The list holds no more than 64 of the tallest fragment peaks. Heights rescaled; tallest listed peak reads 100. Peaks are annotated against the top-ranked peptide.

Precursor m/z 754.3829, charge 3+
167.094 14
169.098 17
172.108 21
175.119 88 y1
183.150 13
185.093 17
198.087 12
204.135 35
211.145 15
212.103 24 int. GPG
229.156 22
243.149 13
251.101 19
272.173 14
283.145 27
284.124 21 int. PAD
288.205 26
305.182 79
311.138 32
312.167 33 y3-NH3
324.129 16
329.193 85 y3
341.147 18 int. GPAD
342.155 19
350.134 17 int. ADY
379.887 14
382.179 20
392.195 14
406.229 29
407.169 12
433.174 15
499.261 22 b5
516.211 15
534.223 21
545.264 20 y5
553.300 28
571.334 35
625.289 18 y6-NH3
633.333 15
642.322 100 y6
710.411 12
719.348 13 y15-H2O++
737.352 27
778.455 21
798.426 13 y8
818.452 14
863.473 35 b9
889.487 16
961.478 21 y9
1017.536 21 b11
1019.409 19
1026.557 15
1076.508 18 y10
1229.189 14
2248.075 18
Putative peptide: PGSTRPPLGPGPADYGVPSEPGR
Conf.: very likely
Chemical formula: C99H153N29O32
Precursor error: +1.4 ppm
Protein's organism: Chlamydomonas reinhardtii
Precursor neutral mass: 2260.127 Da

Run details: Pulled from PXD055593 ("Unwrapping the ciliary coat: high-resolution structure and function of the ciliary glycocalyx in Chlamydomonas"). Source species: Chlamydomonas reinhardtii. Sample details: strain: M32; genotype: wild type; material: isolated cilia. Enzymatic digestion was performed using trypsin. Data were collected with HCD fragmentation on Q Exactive HF.